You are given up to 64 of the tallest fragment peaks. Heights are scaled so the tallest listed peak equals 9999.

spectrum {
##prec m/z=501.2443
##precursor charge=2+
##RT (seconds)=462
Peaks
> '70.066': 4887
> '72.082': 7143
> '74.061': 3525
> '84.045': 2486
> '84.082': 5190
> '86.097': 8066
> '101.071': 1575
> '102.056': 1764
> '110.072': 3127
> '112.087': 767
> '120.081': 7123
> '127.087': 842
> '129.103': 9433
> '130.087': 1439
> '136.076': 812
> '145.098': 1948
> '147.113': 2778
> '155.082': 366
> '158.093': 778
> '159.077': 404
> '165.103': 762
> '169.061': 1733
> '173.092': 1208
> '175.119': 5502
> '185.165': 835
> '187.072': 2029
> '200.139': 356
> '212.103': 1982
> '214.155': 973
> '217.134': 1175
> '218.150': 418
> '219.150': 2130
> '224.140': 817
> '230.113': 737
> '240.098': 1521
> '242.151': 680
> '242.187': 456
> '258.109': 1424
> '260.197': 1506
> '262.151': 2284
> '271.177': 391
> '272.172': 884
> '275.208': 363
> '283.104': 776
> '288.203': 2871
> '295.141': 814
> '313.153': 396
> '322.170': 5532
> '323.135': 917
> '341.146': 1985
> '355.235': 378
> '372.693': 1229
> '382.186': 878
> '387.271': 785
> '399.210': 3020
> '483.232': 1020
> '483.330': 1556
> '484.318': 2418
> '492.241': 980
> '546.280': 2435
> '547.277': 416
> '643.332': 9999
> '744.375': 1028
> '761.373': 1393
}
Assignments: 70.066: imm P, 74.061: imm T, 84.045: imm E-18, 102.056: a1, 110.072: imm H, 112.087: imm R-17, 120.081: imm F, 145.098: int AT-28, 155.082: int AT-18, 158.093: y1-17, 159.077: a2, 169.061: b2-18, 173.092: int AT, 175.119: y1, 187.072: b2, 230.113: a3, 240.098: b3-18, 258.109: b3, 262.151: y2, 322.170: y5^2, 341.146: b4-18, 372.693: y6^2, 382.186: y3-17, 399.210: y3, 483.232: int TPFH, 492.241: parent-18^2, 546.280: y4, 643.332: y5, 744.375: y6
Best hit: EGATPFHSR (0.99)
Elemental formula: C43H64N14O14; Calculated monoisotopic mass: 1000.4726 Da; Intensity explained: 53%; Cleavages seen: 7 of 8; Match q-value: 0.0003; Protein match: Sodium- and chloride-dependent taurine transporter (Slc6a6, O35316); Location: 593-601; Taxon: Mus musculus; Observed mass: 1000.474 Da

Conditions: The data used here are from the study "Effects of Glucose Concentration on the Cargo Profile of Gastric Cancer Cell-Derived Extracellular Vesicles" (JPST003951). Taxonomy: Mus musculus. Experimental condition: strain: GAN-KP gastric cancer cells; material: extracellular vesicles from conditioned medium. Digestion was done with trypsin. MS/MS acquired on Q Exactive.